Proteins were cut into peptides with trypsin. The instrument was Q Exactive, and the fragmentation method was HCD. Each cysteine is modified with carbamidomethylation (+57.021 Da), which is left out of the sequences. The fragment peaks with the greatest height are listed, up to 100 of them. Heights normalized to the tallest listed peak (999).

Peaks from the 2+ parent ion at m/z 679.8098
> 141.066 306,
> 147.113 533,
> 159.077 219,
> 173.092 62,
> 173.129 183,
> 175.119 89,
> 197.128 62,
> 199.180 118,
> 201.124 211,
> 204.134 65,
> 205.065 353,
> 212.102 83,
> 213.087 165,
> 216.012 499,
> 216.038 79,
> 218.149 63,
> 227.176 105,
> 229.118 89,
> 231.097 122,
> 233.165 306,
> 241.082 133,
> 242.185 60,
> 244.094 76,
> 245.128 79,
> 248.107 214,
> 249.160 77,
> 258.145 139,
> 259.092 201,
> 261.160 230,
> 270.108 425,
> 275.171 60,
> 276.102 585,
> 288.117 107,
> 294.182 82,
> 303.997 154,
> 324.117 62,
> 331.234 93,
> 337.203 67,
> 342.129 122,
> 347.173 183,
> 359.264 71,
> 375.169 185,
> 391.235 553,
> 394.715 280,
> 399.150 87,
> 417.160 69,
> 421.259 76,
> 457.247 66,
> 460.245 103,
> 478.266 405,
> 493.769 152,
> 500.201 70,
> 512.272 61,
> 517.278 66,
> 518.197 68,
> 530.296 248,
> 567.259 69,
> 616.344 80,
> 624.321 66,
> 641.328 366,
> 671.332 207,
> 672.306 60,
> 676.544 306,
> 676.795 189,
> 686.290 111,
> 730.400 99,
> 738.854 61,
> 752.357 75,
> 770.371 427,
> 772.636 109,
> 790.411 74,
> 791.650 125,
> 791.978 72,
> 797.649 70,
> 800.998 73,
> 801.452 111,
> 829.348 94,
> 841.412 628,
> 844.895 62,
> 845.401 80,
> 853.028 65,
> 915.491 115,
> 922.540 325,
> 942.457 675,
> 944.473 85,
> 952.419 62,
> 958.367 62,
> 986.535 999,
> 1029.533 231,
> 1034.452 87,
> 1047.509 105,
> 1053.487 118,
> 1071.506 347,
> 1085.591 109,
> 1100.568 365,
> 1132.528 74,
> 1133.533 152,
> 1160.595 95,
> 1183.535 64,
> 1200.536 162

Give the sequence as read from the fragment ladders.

With m/z 679.8098 and charge 2+, the precursor has a neutral mass of 1357.605 Da.

Reading the y ions from the C-terminus, with water plus a proton (19.018) as the start:
y1 147.113: +128.095 = K
y2 294.182: +147.069 = F
y3 391.235: +97.053 = P
y4 478.266: +87.031 = S
y5 641.328: +163.062 = Y
y6 770.371: +129.043 = E
y7 841.412: +71.041 = A
y8 942.457: +101.045 = T
y9 1071.506: +129.049 = E
y10 1200.536: +129.030 = E
Spacing between the final y ion and MH+: 158.08 = possibly A + S, or G + T (order not shown)

b ladder from the N-terminus, baseline proton = 1.007:
b2 159.077: +158.070 = possibly A + S, or G + T (order not shown)
b3 288.117: +129.040 = E
b4 417.160: +129.043 = E

Putting the steps together: <158.070>EETAEYSPFK. This is not a full sequence.

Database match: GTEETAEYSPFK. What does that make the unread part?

Gap 158.070 -> GT (158.069)
Calculated mass 1357.604 Da; observed 1357.605 Da.

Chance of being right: 99%
Annotated peaks: {"b2-H2O": 141.066, "y1": 147.113, "b2": 159.077, "b3-H2O": 270.108, "b3": 288.117, "y2": 294.182, "y3": 391.235, "b4-H2O": 399.150, "b4": 417.160, "y4": 478.266, "b5-H2O": 500.201, "y5": 641.328, "y6-H2O": 752.357, "y6": 770.371, "y7": 841.412, "y8": 942.457, "y9-H2O": 1053.487, "y9": 1071.506, "y10-NH3": 1183.535, "y10": 1200.536}